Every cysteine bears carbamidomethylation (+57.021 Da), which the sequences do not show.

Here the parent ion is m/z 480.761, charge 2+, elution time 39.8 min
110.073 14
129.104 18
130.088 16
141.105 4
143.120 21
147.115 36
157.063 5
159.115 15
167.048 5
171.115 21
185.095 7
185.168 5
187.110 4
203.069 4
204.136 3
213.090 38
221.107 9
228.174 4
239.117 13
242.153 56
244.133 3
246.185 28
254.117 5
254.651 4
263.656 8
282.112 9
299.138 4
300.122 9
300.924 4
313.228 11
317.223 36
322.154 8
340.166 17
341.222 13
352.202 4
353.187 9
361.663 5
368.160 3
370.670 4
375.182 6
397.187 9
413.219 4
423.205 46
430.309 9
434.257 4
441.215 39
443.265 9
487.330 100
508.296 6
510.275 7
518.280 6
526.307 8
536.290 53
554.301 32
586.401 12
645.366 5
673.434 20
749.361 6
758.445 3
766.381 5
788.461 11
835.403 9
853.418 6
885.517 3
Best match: SDINDVLGK
Conf.: probable, 90%
Alternatives: n/a
Monoisotopic mass: 959.4924 Da
Matched intensity: 14%
Bonds covered: 5 of 8
Species: Carnobacterium divergens
Matched peaks: {"y1": 147.115, "y2": 204.136, "y3": 317.223, "y6": 645.366, "y7": 758.445, "b2": 203.069, "y1-H2O": 129.104, "y1-NH3": 130.088, "y2-NH3": 187.110}
Looks chimeric with: TTHTIPDSVGIAVK (3+), giving y2 246.185, b3 340.166, y4 430.309, b4 441.215, y5 487.330, b5 554.301, y6 586.401, y7 673.434, b7 766.381, y8 788.461, b8 853.418, y9 885.517

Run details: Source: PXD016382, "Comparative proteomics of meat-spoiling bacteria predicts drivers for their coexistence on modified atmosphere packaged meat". Conditions of this sample: material: bacterial cells; medium: meat simulation medium; time: exponential growth phase. The peptides come from proteins digested with trypsin. Fragment spectra were generated by HCD and measured on Q Exactive HF-X.